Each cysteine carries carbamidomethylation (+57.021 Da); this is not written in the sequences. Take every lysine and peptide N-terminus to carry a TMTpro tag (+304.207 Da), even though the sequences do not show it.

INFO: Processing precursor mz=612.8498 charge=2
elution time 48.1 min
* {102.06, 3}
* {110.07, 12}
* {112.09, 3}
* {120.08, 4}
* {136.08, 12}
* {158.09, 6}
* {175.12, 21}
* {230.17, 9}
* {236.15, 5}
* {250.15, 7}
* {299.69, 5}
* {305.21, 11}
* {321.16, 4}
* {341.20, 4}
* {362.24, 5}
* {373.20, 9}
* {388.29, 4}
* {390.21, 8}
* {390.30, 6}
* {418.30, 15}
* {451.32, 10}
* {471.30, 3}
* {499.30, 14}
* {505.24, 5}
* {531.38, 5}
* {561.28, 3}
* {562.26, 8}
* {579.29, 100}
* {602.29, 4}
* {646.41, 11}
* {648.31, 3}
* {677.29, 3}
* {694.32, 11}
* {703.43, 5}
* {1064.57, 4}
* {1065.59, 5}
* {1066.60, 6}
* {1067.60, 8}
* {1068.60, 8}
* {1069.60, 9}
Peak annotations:
ion	m/z
R-17 immonium	112.09
Y immonium	136.08
y(1)-17	158.09
y(1)	175.12
intact tag	305.21
y(2)-17	321.16
a(1)	390.30
b(1)	418.30
y(4)-17	505.24
b(2)	531.38
y(5)-18	561.28
y(5)-17	562.26
y(5)	579.29
b(3)	646.41
y(6)-17	677.29
y(6)	694.32
b(4)	703.43
Proposed sequence: LIN[+0.9840]GPSYR
Est. probability: 0.99
Modifications: deamidation on N3; Molecular formula: C49[13C]7H90N12[15N]2O16; Calculated monoisotopic mass: 1223.6835 Da; Mass error: +1.3 ppm; Backbone bonds with an ion: 5 of 7; Residues the ladder does not order: P5-Y7

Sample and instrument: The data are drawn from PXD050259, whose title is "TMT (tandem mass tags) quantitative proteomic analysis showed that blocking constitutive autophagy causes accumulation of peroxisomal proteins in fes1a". The biological source of the sample is Arabidopsis thaliana. Experimental condition: material: seedlings; medium: MS solid medium. Protease for the digest: trypsin. Instrument = Q Exactive HF; fragmentation = HCD.